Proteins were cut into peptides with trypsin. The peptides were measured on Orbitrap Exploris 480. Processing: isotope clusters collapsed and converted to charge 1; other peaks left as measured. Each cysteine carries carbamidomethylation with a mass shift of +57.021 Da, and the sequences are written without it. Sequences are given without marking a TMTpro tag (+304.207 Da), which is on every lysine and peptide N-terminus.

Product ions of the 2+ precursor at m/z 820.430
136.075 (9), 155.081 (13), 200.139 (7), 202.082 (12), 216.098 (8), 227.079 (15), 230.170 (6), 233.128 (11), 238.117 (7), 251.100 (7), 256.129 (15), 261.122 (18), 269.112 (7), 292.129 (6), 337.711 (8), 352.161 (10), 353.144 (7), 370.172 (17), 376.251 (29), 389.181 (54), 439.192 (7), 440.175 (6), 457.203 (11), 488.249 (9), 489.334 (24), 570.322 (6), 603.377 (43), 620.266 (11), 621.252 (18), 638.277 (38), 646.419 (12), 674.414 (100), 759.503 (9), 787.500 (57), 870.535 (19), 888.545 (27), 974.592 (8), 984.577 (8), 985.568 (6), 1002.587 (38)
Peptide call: ALNAITNPGTNSY
Assignment confidence: 0.50
Other candidates: ALNALTNPGTNSY (prob. 0.50)
These differ only by I and L, which have the same mass.
Neutral mass: 1638.845 Da
Peaks accounted for for the leading candidate:
- imm(Y), 136.075
- internal PG, 155.081
- internal NS, 202.082
- internal TN, 216.098
- internal PGT-H2O, 238.117
- y2-H2O, 251.100
- internal PGT, 256.129
- y2, 269.112
- internal TNPG, 370.172
- b1, 376.251
- internal PGTNS, 457.203
- b2, 489.334
- b3, 603.377
- y6-H2O, 620.266
- y6-NH3, 621.252
- y6, 638.277
- a4, 646.419
- b4, 674.414
- a5, 759.503
- b5, 787.500
- b6-H2O, 870.535
- b6, 888.545
- a7, 974.592
- b7-H2O, 984.577
- b7-NH3, 985.568
- b7, 1002.587